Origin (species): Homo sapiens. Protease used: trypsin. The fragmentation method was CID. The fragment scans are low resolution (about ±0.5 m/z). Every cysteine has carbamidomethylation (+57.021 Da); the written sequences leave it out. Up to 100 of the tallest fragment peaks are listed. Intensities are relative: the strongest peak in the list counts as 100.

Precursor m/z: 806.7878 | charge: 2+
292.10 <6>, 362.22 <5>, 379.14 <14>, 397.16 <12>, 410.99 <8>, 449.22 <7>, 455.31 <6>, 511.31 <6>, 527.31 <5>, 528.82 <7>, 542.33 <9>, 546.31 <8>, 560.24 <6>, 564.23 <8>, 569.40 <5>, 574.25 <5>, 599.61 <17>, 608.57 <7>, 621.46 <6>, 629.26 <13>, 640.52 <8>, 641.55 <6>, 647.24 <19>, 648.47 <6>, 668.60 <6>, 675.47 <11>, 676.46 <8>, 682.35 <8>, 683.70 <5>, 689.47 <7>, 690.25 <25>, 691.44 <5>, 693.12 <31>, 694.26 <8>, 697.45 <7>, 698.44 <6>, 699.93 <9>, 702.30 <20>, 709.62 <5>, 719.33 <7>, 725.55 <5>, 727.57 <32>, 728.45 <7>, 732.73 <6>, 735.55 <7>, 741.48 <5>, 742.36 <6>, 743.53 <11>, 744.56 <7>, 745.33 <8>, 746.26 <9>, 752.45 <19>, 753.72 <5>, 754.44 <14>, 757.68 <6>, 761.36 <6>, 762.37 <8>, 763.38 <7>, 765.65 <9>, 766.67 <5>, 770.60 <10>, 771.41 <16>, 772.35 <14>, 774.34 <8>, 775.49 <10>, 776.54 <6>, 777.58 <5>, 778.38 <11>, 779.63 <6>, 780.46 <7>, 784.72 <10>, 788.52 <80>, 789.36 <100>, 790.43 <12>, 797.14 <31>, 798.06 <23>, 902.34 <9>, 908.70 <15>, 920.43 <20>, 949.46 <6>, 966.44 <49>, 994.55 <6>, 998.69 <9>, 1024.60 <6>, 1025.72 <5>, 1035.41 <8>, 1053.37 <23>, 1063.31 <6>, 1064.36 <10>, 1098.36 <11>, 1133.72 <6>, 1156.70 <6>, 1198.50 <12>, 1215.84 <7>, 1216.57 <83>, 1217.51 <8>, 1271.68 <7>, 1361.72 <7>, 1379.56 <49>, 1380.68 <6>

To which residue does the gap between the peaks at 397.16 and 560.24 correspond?
With a residue mass of 163.06, tyrosine (Y) matches the gap of 163.08.

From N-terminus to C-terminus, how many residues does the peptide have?
Length: 12 residues.

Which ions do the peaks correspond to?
{"379.14": "y3-H2O", "397.16": "y3", "449.22": "b3", "542.33": "y4-H2O", "546.31": "b4-H2O", "560.24": "y4", "564.23": "b4", "629.26": "y5-H2O", "647.24": "y5", "693.12": "b5", "694.26": "b5 13C", "789.36": "b6-NH3 or y6-H2O", "902.34": "y7-H2O", "920.43": "y7", "949.46": "b7-NH3", "966.44": "b7", "1035.41": "b8-H2O", "1053.37": "b8", "1198.50": "b9-H2O", "1216.57": "b9", "1217.51": "b9 13C", "1379.56": "b10", "1380.68": "b10 13C"}

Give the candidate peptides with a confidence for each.
CQCDELCSYYQS
Confidence: 0.99

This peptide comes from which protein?
Vitronectin (VTN, P04004), residues 38 to 49.

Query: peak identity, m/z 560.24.
m/z 560.24 is y4: the last 4 residues (YYQS), charge 1+.

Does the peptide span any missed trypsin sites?
No missed cleavages.